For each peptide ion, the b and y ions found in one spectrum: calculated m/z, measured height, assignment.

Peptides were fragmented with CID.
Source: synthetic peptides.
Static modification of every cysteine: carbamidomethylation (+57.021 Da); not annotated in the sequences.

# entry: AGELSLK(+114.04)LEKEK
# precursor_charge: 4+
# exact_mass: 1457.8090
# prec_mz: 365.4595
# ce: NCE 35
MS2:
Mz 129.0659 Int 15 "b2",
Mz 147.1128 Int 7 "y1",
Mz 202.6288 Int 2 "y3^2",
Mz 216.1305 Int 3 "y5^3",
Mz 258.1085 Int 10 "b3",
Mz 267.1501 Int 2 "y4^2",
Mz 276.1554 Int 2 "y2",
Mz 296.8431 Int 4 "y6^3",
Mz 323.6921 Int 12 "y5^2",
Mz 334.5378 Int 11 "y7^3",
Mz 371.1925 Int 6 "b4",
Mz 395.2276 Int 8 "b10^3",
Mz 401.2432 Int 31 "y9^3",
Mz 404.2504 Int 8 "y3",
Mz 407.2269 Int 3 "b7^2",
Mz 438.2418 Int 100 "b11^3",
Mz 444.7611 Int 60 "y6^2",
Mz 458.2245 Int 22 "b5",
Mz 463.7689 Int 71 "b8^2",
Mz 501.3031 Int 54 "y7^2",
Mz 528.2902 Int 4 "b9^2",
Mz 533.2930 Int 4 "y4",
Mz 544.8192 Int 34 "y8^2",
Mz 571.3086 Int 1 "b6",
Mz 592.3377 Int 8 "b10^2",
Mz 601.3611 Int 38 "y9^2",
Mz 646.3770 Int 1 "y5",
Mz 665.8824 Int 3 "y10^2"
END

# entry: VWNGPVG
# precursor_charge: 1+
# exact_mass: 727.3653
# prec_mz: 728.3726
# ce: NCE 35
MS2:
Mz 272.1605 Int 28 "y3",
Mz 286.1550 Int 10 "b2",
Mz 329.1819 Int 23 "y4",
Mz 400.1979 Int 18 "b3",
Mz 443.2249 Int 100 "y5",
Mz 457.2194 Int 54 "b4",
Mz 554.2722 Int 7 "b5",
Mz 629.3042 Int 10 "y6",
Mz 653.3406 Int 100 "b6"
END

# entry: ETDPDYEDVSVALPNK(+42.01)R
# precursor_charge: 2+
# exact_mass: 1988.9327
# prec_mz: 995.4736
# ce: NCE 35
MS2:
Mz 345.2245 Int 1 "y2",
Mz 459.2674 Int 2 "y3",
Mz 556.3202 Int 100 "y4",
Mz 558.2042 Int 3 "b5",
Mz 570.8222 Int 2 "y10^2",
Mz 669.4042 Int 34 "y5",
Mz 716.8752 Int 2 "y12^2",
Mz 721.2675 Int 3 "b6",
Mz 740.4413 Int 60 "y6",
Mz 774.3887 Int 1 "y13^2",
Mz 822.9150 Int 13 "y14^2",
Mz 839.5098 Int 13 "y7",
Mz 850.3101 Int 5 "b7",
Mz 880.4285 Int 4 "y15^2",
Mz 908.4178 Int 5 "b16^2",
Mz 926.5418 Int 37 "y8",
Mz 930.9523 Int 17 "y16^2",
Mz 965.3370 Int 7 "b8",
Mz 1025.6102 Int 5 "y9",
Mz 1064.4055 Int 19 "b9",
Mz 1140.6372 Int 10 "y10",
Mz 1151.4375 Int 7 "b10",
Mz 1250.5059 Int 20 "b11",
Mz 1269.6797 Int 7 "y11",
Mz 1321.5431 Int 16 "b12",
Mz 1432.7430 Int 5 "y12",
Mz 1434.6271 Int 48 "b13",
Mz 1644.8228 Int 2 "y14",
Mz 1815.8284 Int 2 "b16"
END

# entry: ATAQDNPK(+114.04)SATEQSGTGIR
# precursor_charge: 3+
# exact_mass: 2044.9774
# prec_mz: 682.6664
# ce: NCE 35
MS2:
Mz 244.1292 Int 2 "b3",
Mz 288.2030 Int 4 "y2",
Mz 345.2245 Int 17 "y3",
Mz 359.6957 Int 7 "y7^2",
Mz 372.1878 Int 12 "b4",
Mz 424.2170 Int 4 "y8^2",
Mz 446.2722 Int 16 "y4",
Mz 470.7278 Int 10 "b8^2",
Mz 474.7409 Int 10 "y9^2",
Mz 487.2147 Int 16 "b5",
Mz 503.2936 Int 60 "y5",
Mz 510.2594 Int 6 "y10^2",
Mz 514.2438 Int 3 "b9^2",
Mz 549.7623 Int 5 "b10^2",
Mz 553.7755 Int 15 "y11^2",
Mz 590.3256 Int 74 "y6",
Mz 600.2862 Int 11 "b11^2",
Mz 601.2576 Int 35 "b6",
Mz 664.8075 Int 40 "b12^2",
Mz 674.8444 Int 3 "y12^2",
Mz 698.3104 Int 5 "b7",
Mz 718.3842 Int 60 "y7",
Mz 723.3708 Int 95 "y13^2",
Mz 728.8368 Int 22 "b13^2",
Mz 772.3528 Int 22 "b14^2",
Mz 780.3923 Int 66 "y14^2",
Mz 800.8635 Int 5 "b15^2",
Mz 837.9057 Int 100 "y15^2",
Mz 847.4268 Int 35 "y8",
Mz 851.3874 Int 8 "b16^2",
Mz 879.8981 Int 3 "b17^2",
Mz 901.9350 Int 61 "y16^2",
Mz 936.4401 Int 8 "b18^2",
Mz 937.4536 Int 73 "y17^2",
Mz 940.4483 Int 17 "b8",
Mz 948.4745 Int 27 "y9",
Mz 1019.5116 Int 6 "y10",
Mz 1027.4803 Int 5 "b9",
Mz 1098.5175 Int 7 "b10",
Mz 1106.5437 Int 20 "y11",
Mz 1199.5651 Int 4 "b11",
Mz 1328.6077 Int 2 "b12"
END

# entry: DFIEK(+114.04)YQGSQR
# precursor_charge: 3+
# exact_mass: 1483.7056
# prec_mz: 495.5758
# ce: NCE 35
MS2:
Mz 175.1190 Int 2 "y1",
Mz 263.1026 Int 19 "b2",
Mz 288.1484 Int 4 "y5^2",
Mz 369.6801 Int 8 "y6^2",
Mz 376.1867 Int 9 "b3",
Mz 390.2096 Int 3 "y3",
Mz 447.2310 Int 29 "y4",
Mz 455.7189 Int 4 "b6^2",
Mz 505.2293 Int 4 "b4",
Mz 519.7482 Int 9 "b7^2",
Mz 548.2589 Int 2 "b8^2",
Mz 555.2703 Int 28 "y8^2",
Mz 575.2896 Int 7 "y5",
Mz 611.8124 Int 100 "y9^2",
Mz 685.3466 Int 2 "y10^2",
Mz 738.3529 Int 1 "y6",
Mz 747.3672 Int 3 "b5",
Mz 910.4305 Int 2 "b6"
END

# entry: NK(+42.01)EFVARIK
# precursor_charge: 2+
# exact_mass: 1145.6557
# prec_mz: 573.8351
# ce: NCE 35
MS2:
Mz 260.1969 Int 6 "y2",
Mz 285.1557 Int 56 "b2",
Mz 414.1983 Int 34 "b3",
Mz 416.2980 Int 20 "y3",
Mz 431.7609 Int 2 "y7^2",
Mz 444.2403 Int 30 "b7^2",
Mz 487.3351 Int 47 "y4",
Mz 500.7823 Int 6 "b8^2",
Mz 516.8137 Int 38 "y8^2",
Mz 561.2667 Int 15 "b4",
Mz 586.4035 Int 32 "y5",
Mz 660.3351 Int 7 "b5",
Mz 731.3723 Int 3 "b6",
Mz 733.4719 Int 74 "y6",
Mz 862.5145 Int 100 "y7",
Mz 887.4734 Int 19 "b7",
Mz 1000.5574 Int 26 "b8"
END

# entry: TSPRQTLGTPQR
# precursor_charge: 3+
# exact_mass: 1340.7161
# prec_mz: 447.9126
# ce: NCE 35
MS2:
Mz 189.0870 Int 13 "b2",
Mz 200.6188 Int 3 "y3^2",
Mz 336.1954 Int 2 "y6^2",
Mz 392.7192 Int 18 "b7^2",
Mz 400.2303 Int 13 "y3",
Mz 421.2299 Int 13 "b8^2",
Mz 442.2408 Int 14 "b4",
Mz 471.7538 Int 6 "b9^2",
Mz 501.2780 Int 3 "y4",
Mz 558.2994 Int 23 "y5",
Mz 570.2994 Int 1 "b5",
Mz 577.3254 Int 100 "y10^2",
Mz 671.3835 Int 3 "y6"
END

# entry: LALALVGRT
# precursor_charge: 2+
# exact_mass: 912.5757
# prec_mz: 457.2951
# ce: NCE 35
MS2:
Mz 185.1284 Int 10 "b2",
Mz 276.1666 Int 7 "y2",
Mz 298.2125 Int 1 "b3",
Mz 333.1881 Int 54 "y3",
Mz 365.2345 Int 9 "y7^2",
Mz 369.2496 Int 22 "b4",
Mz 397.7660 Int 100 "b8^2",
Mz 400.7531 Int 3 "y8^2",
Mz 432.2565 Int 44 "y4",
Mz 482.3337 Int 36 "b5",
Mz 545.3406 Int 30 "y5",
Mz 581.4021 Int 48 "b6",
Mz 638.4236 Int 6 "b7",
Mz 729.4617 Int 17 "y7",
Mz 794.5247 Int 43 "b8"
END

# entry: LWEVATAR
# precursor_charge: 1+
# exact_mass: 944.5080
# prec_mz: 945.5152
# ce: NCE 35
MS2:
Mz 300.1707 Int 10 "b2",
Mz 347.2037 Int 4 "y3",
Mz 418.2408 Int 5 "y4",
Mz 429.2133 Int 20 "b3",
Mz 517.3093 Int 100 "y5",
Mz 528.2817 Int 9 "b4",
Mz 599.3188 Int 17 "b5",
Mz 646.3519 Int 7 "y6",
Mz 700.3665 Int 16 "b6",
Mz 771.4036 Int 13 "b7",
Mz 832.4312 Int 10 "y7"
END

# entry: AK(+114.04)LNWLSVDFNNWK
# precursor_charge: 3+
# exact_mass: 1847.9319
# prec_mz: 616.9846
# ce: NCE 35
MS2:
Mz 271.1583 Int 2 "b4^2",
Mz 314.1823 Int 7 "b2",
Mz 333.1921 Int 7 "y2",
Mz 354.6768 Int 3 "y5^2",
Mz 364.1979 Int 3 "b5^2",
Mz 412.1903 Int 30 "y6^2",
Mz 420.7400 Int 34 "b6^2",
Mz 427.2664 Int 8 "b3",
Mz 447.2350 Int 7 "y3",
Mz 461.7245 Int 27 "y7^2",
Mz 464.2560 Int 14 "b7^2",
Mz 505.2405 Int 67 "y8^2",
Mz 513.7902 Int 17 "b8^2",
Mz 541.3093 Int 6 "b4",
Mz 561.2780 Int 25 "y4",
Mz 571.3036 Int 37 "b9^2",
Mz 644.8379 Int 10 "b10^2",
Mz 654.8222 Int 5 "y10^2",
Mz 701.8593 Int 5 "b11^2",
Mz 708.3464 Int 45 "y5",
Mz 711.8437 Int 5 "y11^2",
Mz 727.3886 Int 35 "b5",
Mz 758.8808 Int 10 "b12^2",
Mz 768.3857 Int 5 "y12^2",
Mz 823.3734 Int 100 "y6",
Mz 840.4727 Int 31 "b6",
Mz 851.9205 Int 11 "b13^2",
Mz 922.4418 Int 19 "y7",
Mz 927.5047 Int 15 "b7",
Mz 1009.4738 Int 55 "y8",
Mz 1026.5731 Int 2 "b8",
Mz 1141.6000 Int 1 "b9"
END

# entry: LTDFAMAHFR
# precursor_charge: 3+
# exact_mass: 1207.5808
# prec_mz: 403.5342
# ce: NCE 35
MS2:
Mz 175.1190 Int 1 "y1",
Mz 215.1390 Int 10 "b2",
Mz 322.1874 Int 1 "y2",
Mz 366.6841 Int 3 "y6^2",
Mz 440.2184 Int 11 "y7^2",
Mz 459.2463 Int 1 "y3",
Mz 497.7318 Int 100 "y8^2",
Mz 530.2834 Int 2 "y4",
Mz 548.2715 Int 46 "b5"
END

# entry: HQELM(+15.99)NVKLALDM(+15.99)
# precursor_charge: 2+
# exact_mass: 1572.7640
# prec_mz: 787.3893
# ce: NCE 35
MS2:
Mz 281.0802 Int 2 "y2",
Mz 395.1674 Int 4 "b3",
Mz 498.7502 Int 22 "b8^2",
Mz 508.2514 Int 6 "b4",
Mz 533.7672 Int 25 "y9^2",
Mz 555.2922 Int 2 "b9^2",
Mz 578.2854 Int 6 "y5",
Mz 590.3093 Int 21 "y10^2",
Mz 590.8108 Int 8 "b10^2",
Mz 647.3528 Int 21 "b11^2",
Mz 655.2868 Int 3 "b5",
Mz 704.8663 Int 100 "b12^2",
Mz 706.3804 Int 14 "y6",
Mz 718.8598 Int 17 "y12^2",
Mz 769.3298 Int 55 "b6",
Mz 805.4488 Int 1 "y7",
Mz 868.3982 Int 1 "b7",
Mz 996.4931 Int 7 "b8",
Mz 1066.5271 Int 18 "y9",
Mz 1179.6112 Int 11 "y10",
Mz 1180.6143 Int 6 "b10",
Mz 1293.6984 Int 1 "b11"
END